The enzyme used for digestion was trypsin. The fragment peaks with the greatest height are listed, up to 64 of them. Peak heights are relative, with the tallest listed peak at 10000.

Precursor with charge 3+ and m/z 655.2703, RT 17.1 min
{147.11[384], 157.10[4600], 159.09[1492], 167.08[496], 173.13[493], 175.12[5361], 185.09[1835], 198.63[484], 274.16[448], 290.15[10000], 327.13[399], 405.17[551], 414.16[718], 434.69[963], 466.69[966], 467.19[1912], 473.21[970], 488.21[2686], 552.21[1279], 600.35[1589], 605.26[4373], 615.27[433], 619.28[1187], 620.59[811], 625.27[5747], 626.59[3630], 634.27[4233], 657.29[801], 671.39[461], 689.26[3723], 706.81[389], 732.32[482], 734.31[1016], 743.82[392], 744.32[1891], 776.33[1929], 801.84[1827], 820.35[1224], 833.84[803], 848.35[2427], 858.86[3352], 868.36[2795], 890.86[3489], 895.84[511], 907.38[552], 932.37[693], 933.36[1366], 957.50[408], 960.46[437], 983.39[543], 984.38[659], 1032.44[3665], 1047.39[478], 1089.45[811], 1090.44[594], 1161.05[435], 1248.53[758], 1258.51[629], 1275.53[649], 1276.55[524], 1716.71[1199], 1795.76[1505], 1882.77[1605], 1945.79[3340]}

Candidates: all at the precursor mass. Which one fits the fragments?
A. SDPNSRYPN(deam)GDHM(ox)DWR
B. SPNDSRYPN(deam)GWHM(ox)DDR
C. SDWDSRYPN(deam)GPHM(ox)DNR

Chosen: B (SPNDSRYPN(deam)GWHM(ox)DDR). Matched b and y ions by option: 10 for A, 17 for B and 1 for C.

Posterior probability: 0.99
Assigned peaks:
- y2, 290.15
- y5-CH4SO, 625.27
- y1, 175.12
- a2, 157.10
- y5, 689.26
- b9, 1032.44
- y7-CH4SO, 868.36
- y4-CH4SO, 488.21
- b2, 185.09
- imm W, 159.09
- y4, 552.21
- b7, 820.35
- y7++, 466.69
- y7-CH4SO++, 434.69
- b10, 1089.45
- b6, 657.29
- b4, 414.16
- y7, 932.37
- b11, 1275.53
- b11-NH3, 1258.51
- y3, 405.17
- y8-CH4SO, 983.39
- b2-H2O, 167.08
- y11++, 732.32
- y8, 1047.39
- internal PND, 327.13
- b12++, 706.81